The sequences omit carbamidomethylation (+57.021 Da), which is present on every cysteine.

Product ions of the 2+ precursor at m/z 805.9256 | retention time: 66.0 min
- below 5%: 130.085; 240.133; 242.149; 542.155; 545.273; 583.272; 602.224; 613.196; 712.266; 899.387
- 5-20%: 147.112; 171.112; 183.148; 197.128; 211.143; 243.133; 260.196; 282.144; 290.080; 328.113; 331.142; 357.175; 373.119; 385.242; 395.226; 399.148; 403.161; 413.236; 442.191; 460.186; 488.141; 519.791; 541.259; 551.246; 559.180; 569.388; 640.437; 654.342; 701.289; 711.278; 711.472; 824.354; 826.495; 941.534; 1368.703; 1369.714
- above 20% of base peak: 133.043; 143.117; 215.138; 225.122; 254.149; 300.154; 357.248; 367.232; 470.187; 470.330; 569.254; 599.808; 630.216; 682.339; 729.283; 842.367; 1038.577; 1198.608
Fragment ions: 147.11 y1, 260.20 y2, 357.25 y3, 470.33 y4, 640.44 y6, 711.47 y7, 826.50 y8, 941.53 y9, 1038.58 y10, 519.79 y10^2+, 1198.61 y11, 599.81 y11^2+, 1368.70 y13, 243.13 b2, 300.15 b3, 413.24 b4, 130.09 y1-17, 225.12 b2-18, 282.14 b3-18, 395.23 b4-18, 215.14 a2, 385.24 a4, 143.12 int. LG-28, 171.11 int. LG, 183.15 int. IP-28, 211.14 int. IP, 242.15 int. AAV, 328.11 int. PDD, 331.14 int. GIC, 357.18 int. DAAV, 399.15 int. PDDA, 470.19 int. PDDAA, 488.14 int. CPDD, 569.25 int. PDDAAV, 133.04 C(cam) immonium, 1369.71 y13 isotope
Proposed peptide: ELGICPDDAAVIPIK
Conf.: high, 99%
Elemental formula: C71H119N17O23S; Precursor mass error: -1.2 ppm; Intensity explained: 72%; Cleavages seen: 12 of 14; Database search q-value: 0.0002; Observed mass: 1609.837 Da; Order not fixed by the main ion series: E1-L2, A10-V11

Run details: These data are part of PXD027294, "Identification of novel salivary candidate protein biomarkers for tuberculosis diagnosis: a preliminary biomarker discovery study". Material from Homo sapiens was analysed. Recorded for this sample: material: saliva. Digestion of the proteins employed trypsin. Spectra from Q Exactive, fragmentation method HCD.